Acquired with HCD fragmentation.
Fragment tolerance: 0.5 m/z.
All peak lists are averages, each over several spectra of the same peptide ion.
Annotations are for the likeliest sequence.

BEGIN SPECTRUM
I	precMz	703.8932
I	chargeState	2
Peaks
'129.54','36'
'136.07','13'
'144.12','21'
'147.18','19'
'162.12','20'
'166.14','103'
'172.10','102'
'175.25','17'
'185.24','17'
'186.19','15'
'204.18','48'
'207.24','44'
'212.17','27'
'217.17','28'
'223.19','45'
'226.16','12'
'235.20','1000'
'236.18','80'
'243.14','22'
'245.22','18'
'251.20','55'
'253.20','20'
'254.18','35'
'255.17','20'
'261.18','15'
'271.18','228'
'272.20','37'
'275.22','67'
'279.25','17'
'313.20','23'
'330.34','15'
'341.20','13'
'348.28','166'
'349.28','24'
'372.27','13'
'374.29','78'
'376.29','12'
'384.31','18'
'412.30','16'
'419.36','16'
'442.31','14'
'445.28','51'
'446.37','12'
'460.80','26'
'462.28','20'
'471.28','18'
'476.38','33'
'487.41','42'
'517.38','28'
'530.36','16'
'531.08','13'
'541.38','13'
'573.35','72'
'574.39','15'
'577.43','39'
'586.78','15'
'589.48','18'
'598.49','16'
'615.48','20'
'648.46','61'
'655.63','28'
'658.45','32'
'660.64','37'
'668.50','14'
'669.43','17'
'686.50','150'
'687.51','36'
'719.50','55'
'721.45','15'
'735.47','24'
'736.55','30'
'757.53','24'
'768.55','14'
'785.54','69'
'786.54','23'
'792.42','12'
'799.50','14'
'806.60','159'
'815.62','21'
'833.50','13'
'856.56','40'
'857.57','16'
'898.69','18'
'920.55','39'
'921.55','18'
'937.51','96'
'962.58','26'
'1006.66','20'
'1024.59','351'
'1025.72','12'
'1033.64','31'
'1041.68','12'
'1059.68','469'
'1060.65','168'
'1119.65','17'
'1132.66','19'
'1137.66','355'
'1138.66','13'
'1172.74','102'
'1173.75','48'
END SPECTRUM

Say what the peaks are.
y2 +GK (204.18), y3 +A (275.22), y4 +V (374.29), y5 +L (487.41), y7 +AQ (686.50), y8 +E (815.62), y9 +F (962.58), y10 +P (1059.68), y11 +L (1172.74), b2 +PH (235.20), b3 +L (348.28), b4 +P (445.28), b8 (920.55), b9 +L (1033.64), b2-H2O (217.17), a2 (207.24), b4 iso1 (446.37), y7 iso1 (687.51), b8 iso1 (921.55), y10 iso1 (1060.65), y11 iso1 (1173.75)

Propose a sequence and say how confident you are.
PHLPFEAQLVAGK
Estimated confidence: confident, 99%
Other contenders: none